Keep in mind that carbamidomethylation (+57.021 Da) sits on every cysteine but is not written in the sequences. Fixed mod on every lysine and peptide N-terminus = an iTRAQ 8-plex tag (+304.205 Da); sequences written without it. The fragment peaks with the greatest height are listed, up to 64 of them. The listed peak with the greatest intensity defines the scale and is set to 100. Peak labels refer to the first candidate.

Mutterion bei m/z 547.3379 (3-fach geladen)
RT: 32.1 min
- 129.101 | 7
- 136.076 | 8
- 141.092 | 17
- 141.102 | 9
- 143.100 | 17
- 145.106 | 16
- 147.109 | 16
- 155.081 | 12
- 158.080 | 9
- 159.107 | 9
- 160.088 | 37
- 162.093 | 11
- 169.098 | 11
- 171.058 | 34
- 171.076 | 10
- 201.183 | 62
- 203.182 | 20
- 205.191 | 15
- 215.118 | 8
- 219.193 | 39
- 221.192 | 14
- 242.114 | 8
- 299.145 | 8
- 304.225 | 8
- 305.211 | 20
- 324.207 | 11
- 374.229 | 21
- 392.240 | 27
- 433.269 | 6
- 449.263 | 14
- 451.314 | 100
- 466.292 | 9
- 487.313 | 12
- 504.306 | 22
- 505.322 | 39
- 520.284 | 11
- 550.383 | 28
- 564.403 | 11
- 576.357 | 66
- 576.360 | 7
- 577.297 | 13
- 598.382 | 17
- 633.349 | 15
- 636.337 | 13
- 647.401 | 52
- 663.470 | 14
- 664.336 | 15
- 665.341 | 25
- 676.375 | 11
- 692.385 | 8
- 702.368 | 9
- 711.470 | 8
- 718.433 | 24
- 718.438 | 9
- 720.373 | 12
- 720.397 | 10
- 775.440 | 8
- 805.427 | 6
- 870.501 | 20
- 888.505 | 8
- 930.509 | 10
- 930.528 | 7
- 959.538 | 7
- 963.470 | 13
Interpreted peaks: 451.31 y(1)+ +K, 550.38 y(2)+ +V, 663.47 y(3)+ +L, 392.24 b(1)+ +S, 505.32 b(2)+ +I, 576.36 b(3)+ +A, 647.40 b(4)+ +A, 718.44 b(5)+ +A, 487.31 b(2)-H2O+, 888.51 b(7)-H2O+, 959.54 b(8)-H2O+, 305.21 tag ion
Suggested sequence: SIAAATSALVK
How sure: high, 90%
Mods: only the fixed ones; Matched intensity: 28%; Bond coverage: 8 of 10; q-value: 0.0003; Residues the ladder does not order: T6-A8

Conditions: Organism of origin: Mus musculus. The sample: material: cultured fibroblast cells; time: 24 h treatment; medium: DMEM with 10% fetal bovine serum; mixed in run: normal NIH-3T3 and Ras-transformed NIH-3T3 cells treated with vehicle (DMSO), geldanamycin, PU-H71 or pochoxime A. Cleavage enzyme: trypsin. Note that the instrument was TripleTOF 5600.